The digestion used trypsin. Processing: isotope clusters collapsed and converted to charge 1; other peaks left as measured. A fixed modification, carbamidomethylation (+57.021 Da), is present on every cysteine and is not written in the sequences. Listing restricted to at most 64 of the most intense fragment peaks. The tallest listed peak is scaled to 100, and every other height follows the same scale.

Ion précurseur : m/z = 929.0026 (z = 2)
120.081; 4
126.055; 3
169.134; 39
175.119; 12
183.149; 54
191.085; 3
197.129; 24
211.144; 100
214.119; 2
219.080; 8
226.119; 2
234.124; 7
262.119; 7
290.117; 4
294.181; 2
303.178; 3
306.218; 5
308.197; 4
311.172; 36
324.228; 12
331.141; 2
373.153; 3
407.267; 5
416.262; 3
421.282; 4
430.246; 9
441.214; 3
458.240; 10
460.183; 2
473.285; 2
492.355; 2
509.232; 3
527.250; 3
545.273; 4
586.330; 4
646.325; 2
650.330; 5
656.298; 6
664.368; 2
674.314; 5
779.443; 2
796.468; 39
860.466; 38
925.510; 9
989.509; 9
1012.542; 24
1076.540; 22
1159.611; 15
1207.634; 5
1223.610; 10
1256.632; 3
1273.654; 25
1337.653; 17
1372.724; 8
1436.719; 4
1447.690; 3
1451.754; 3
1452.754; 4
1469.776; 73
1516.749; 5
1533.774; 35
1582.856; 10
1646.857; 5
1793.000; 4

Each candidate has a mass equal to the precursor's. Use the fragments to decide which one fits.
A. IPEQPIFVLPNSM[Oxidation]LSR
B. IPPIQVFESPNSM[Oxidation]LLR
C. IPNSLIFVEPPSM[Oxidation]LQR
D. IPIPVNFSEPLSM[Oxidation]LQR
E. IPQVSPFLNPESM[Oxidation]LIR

Option D, IPIPVNFSEPLSM[Oxidation]LQR. Matched b and y ions by option: 3 for A, 6 for B, 6 for C, 15 for D and 3 for E.

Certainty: 99%
Explained peaks:
- 120.081: Imm-F
- 169.134: PV-CO internal
- 175.119: y1
- 183.149: a2
- 197.129: PV internal
- 211.144: b2
- 214.119: VN internal
- 234.124: NF-CO internal
- 262.119: NF internal
- 303.178: y2
- 306.218: b3-H2O
- 308.197: PIP internal
- 311.172: PVN internal
- 324.228: b3
- 407.267: PIPV internal
- 416.262: y3
- 421.282: b4
- 458.240: PVNF internal
- 545.273: PVNFS internal
- 586.330: y5-CH4SO
- 650.330: y5
- 674.314: PVNFSE internal
- 796.468: y7-CH4SO
- 860.466: y7
- 925.510: y8-CH4SO
- 989.509: y8
- 1012.542: y9-CH4SO
- 1076.540: y9
- 1159.611: y10-CH4SO
- 1223.610: y10
- 1273.654: y11-CH4SO
- 1337.653: y11
- 1372.724: y12-CH4SO
- 1436.719: y12
- 1469.776: y13-CH4SO
- 1516.749: y13-NH3
- 1533.774: y13
- 1582.856: y14-CH4SO
- 1646.857: y14